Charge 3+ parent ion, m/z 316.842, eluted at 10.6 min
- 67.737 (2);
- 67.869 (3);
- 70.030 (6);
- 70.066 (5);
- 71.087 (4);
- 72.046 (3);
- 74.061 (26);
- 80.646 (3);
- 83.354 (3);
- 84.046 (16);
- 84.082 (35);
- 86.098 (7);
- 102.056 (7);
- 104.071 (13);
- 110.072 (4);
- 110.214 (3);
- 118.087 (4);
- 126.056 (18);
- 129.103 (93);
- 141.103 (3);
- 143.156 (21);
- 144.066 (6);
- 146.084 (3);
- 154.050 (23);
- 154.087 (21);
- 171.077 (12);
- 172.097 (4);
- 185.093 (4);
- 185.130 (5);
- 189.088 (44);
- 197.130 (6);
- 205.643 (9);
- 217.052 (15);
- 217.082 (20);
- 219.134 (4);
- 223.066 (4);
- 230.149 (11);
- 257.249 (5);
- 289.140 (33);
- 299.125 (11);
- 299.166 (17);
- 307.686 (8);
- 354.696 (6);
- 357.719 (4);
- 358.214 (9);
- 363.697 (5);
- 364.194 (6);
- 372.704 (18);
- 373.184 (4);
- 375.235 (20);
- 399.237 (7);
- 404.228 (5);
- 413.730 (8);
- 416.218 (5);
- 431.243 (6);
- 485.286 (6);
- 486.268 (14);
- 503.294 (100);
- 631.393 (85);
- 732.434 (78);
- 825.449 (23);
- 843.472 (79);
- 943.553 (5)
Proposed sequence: SETKQRTV
How sure: almost certain, 99%
Competing matches: none found
PTMs: none; Molecular formula: C38H69N13O15; Share of listed intensity explained: 55%; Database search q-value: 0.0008; Protein: Protein SON (SON, P18583); Protein positions: 1570-1577; Organism: Homo sapiens; Observed mass: 947.504 Da
Assigned peaks:
- 67.737 (2) = none;
- 67.869 (3) = none;
- 70.030 (6) = none;
- 70.066 (5) = none;
- 71.087 (4) = none;
- 72.046 (3) = none;
- 74.061 (26) = imm(T);
- 80.646 (3) = none;
- 83.354 (3) = none;
- 84.046 (16) = imm(E-18);
- 84.082 (35) = imm(K-17);
- 86.098 (7) = none;
- 102.056 (7) = imm(E);
- 104.071 (13) = none;
- 110.072 (4) = none;
- 110.214 (3) = none;
- 118.087 (4) = y(1);
- 126.056 (18) = none;
- 129.103 (93) = none;
- 141.103 (3) = none;
- 143.156 (21) = none;
- 144.066 (6) = none;
- 146.084 (3) = none;
- 154.050 (23) = none;
- 154.087 (21) = none;
- 171.077 (12) = none;
- 172.097 (4) = none;
- 185.093 (4) = none;
- 185.130 (5) = none;
- 189.088 (44) = a(2);
- 197.130 (6) = none;
- 205.643 (9) = none;
- 217.052 (15) = none;
- 217.082 (20) = b(2);
- 219.134 (4) = y(2);
- 223.066 (4) = none;
- 230.149 (11) = internal TK;
- 257.249 (5) = none;
- 289.140 (33) = none;
- 299.125 (11) = none;
- 299.166 (17) = none;
- 307.686 (8) = y(5)-17^2;
- 354.696 (6) = none;
- 357.719 (4) = y(6)-18^2;
- 358.214 (9) = none;
- 363.697 (5) = none;
- 364.194 (6) = none;
- 372.704 (18) = none;
- 373.184 (4) = none;
- 375.235 (20) = y(3);
- 399.237 (7) = none;
- 404.228 (5) = none;
- 413.730 (8) = none;
- 416.218 (5) = b(7)^2;
- 431.243 (6) = y(7)^2;
- 485.286 (6) = y(4)-18;
- 486.268 (14) = y(4)-17;
- 503.294 (100) = y(4);
- 631.393 (85) = y(5);
- 732.434 (78) = y(6);
- 825.449 (23) = none;
- 843.472 (79) = y(7)-18;
- 943.553 (5) = none

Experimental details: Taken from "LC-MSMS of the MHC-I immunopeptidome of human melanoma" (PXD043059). Source species: Homo sapiens. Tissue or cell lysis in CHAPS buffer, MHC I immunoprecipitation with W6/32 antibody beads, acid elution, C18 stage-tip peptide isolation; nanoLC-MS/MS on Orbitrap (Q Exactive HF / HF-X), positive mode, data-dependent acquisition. The peptides under study were measured in the absence of a protease digestion step.